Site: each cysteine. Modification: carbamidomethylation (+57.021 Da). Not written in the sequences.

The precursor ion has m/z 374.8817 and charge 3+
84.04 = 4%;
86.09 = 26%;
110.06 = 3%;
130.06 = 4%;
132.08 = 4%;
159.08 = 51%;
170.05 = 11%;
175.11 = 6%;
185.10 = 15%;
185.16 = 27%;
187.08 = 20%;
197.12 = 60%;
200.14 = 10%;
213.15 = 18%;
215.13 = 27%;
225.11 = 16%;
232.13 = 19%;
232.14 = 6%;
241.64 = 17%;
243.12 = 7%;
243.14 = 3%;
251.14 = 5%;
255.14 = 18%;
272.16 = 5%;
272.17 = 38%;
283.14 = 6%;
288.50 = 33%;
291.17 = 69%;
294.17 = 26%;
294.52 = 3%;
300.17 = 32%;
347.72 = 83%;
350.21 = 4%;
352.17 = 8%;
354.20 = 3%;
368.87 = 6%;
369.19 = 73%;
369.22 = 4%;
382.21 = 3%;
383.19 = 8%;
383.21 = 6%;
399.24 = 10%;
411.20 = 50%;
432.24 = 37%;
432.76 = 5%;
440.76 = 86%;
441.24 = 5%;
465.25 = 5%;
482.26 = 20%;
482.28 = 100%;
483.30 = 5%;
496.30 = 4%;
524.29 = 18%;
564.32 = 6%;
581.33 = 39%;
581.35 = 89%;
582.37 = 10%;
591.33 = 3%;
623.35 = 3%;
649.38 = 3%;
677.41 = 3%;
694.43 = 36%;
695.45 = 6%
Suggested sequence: ELWLVIHGR [almost certain]
Elemental formula: C53H83N15O12
Monoisotopic mass: 1121.6346 Da
Explained intensity: 60%
Bonds covered: 7 of 8
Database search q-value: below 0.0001
Protein: Cytochrome b5 type B (CYB5B, O43169)
Protein positions: 40-48
Protein's organism: Homo sapiens
Measured neutral mass: 1121.623 Da
Order not fixed by the main ion series: E1-L2
Annotated peaks: 175.11 = y1, 185.10 = y3^2, 232.14 = y2, 241.64 = y4^2, 272.17 = int LW-CO, 291.17 = y5^2, 300.17 = int LW, 347.72 = y6^2, 350.21 = int VIH, 352.17 = y3-NH3, 368.87 = parent-H2O^3, 369.19 = y3, 399.24 = int WLV, 411.20 = b3-H2O, 432.24 = y7-NH3^2, 440.76 = y7^2, 465.25 = y4-NH3, 482.28 = y4, 524.29 = b4-H2O, 564.32 = y5-NH3, 581.35 = y5, 623.35 = b5-H2O, 677.41 = y6-NH3, 694.43 = y6

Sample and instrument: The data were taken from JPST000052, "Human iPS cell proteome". Organism: Homo sapiens. Recorded for this sample: strain: 201B7 (induced pluripotent stem cell line); material: cells. Proteins were subjected to digestion with trypsin. Measured on TripleTOF 5600.